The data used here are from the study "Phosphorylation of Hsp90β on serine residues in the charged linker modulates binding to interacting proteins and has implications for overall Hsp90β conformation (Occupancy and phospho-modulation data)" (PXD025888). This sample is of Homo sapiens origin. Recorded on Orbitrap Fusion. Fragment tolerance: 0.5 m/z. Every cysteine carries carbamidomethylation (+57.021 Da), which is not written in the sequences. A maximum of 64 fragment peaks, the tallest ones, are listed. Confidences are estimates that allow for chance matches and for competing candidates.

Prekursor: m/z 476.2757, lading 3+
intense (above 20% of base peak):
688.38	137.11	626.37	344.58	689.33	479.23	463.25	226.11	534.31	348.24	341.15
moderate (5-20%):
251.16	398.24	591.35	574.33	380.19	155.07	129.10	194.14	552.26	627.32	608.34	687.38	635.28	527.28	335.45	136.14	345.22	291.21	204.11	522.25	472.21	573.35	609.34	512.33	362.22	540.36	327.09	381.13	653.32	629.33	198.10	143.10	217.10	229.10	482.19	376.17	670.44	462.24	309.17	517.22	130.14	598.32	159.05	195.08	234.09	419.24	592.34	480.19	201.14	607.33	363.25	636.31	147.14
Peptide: NK(+8)EVFIPQDGK(+8)K(+8) 0.99
Mods: a heavy SILAC label on K2, a heavy SILAC label on K11 and a heavy SILAC label on K12 | Chemical formula: C45[13C]18H103N11[15N]6O19 | Calculated monoisotopic mass: 1425.8042 Da | Error: +0.7 ppm | Species: Homo sapiens | Measured neutral mass: 1425.805 Da | Residues the ladder does not order: N1-K2
Peak assignments: y1-H2O 137.11; y1 155.07; b2-NH3 234.09; b2 251.16; y2 291.21; y6 2+ 344.58; y3 348.24; b3-H2O 362.22; b3 380.19; b4-NH3 462.24; y4 463.25; b4 479.23; b4 M+1 480.19; b9 2+ 540.36; y5-H2O 573.35; y5-NH3 574.33; y5 591.35; y5 M+1 592.34; a5 598.32; b5-H2O 608.34; b5 626.37; b5 M+1 627.32; y6 688.38; y6 M+1 689.33